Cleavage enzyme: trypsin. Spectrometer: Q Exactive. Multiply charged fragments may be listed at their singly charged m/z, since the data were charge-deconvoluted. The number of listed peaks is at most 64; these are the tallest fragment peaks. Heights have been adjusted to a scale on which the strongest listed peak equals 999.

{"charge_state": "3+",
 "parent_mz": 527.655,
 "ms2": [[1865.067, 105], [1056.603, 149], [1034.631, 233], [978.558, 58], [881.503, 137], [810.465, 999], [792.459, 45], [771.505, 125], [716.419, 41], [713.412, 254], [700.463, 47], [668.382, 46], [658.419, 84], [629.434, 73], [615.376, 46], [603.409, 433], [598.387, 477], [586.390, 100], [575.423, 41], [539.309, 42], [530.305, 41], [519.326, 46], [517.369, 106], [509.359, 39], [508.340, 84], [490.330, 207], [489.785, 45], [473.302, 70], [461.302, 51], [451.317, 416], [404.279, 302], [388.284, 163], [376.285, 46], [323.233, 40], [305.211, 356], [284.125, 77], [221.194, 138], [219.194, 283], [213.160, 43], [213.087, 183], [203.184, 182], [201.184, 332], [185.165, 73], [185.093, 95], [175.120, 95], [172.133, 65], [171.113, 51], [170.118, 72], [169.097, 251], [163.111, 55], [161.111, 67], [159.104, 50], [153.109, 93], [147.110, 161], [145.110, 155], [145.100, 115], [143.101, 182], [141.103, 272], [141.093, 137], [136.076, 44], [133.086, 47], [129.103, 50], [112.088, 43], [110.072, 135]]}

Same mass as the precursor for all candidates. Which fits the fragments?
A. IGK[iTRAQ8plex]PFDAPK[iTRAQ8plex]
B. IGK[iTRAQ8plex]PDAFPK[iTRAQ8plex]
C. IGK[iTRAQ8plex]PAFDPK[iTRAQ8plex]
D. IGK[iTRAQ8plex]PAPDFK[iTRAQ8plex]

D, namely IGK[iTRAQ8plex]PAPDFK[iTRAQ8plex].

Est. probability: 0.99
Fragment assignments: y1 (451.317); y2 (598.387); y3 (713.412); y4 (810.465); y5 (881.503); y6 (978.558); y6++ (489.785); b2 (171.113); b3 (603.409); b4 (700.463); b5 (771.505); y4-H2O (792.459); b3-NH3 (586.390); a3 (575.423); internal APD (284.125); internal GK[iTRAQ8plex]PA (658.419); tag ion (305.211)